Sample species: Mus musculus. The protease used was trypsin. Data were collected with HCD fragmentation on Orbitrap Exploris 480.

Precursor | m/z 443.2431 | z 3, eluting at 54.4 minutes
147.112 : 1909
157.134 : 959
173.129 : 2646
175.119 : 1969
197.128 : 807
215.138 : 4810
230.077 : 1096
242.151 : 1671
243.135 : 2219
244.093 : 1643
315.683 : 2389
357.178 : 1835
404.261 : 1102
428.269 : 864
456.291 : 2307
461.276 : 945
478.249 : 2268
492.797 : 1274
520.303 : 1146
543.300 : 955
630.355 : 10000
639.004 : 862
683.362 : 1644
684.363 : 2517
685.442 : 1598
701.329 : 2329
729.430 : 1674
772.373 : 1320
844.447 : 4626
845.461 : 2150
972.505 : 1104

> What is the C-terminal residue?
Arginine (R).

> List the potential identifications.
LELQDVPEKTR, 99%

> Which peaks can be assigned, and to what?
y1: 175.119
y3: 404.261
y5: 630.355
y5++: 315.683
y6: 729.430
y7: 844.447
y8: 972.505
y9++: 543.300
b2: 243.135
y8-NH3++: 478.249
a2: 215.138
internal VP: 197.128
internal LQ: 242.151
internal QD: 244.093
internal LQD: 357.178

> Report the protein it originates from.
Docking protein 2 (Dok2, O70469), residues 44 to 54.

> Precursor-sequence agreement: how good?
theoretical_mz=443.2454; error=-5.2 ppm.

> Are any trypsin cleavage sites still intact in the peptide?
Missed cleavage count: 1; located after K9.

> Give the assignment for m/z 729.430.
At m/z 729.430: y6, corresponding to the last 6 residues (VPEKTR), charge 1+.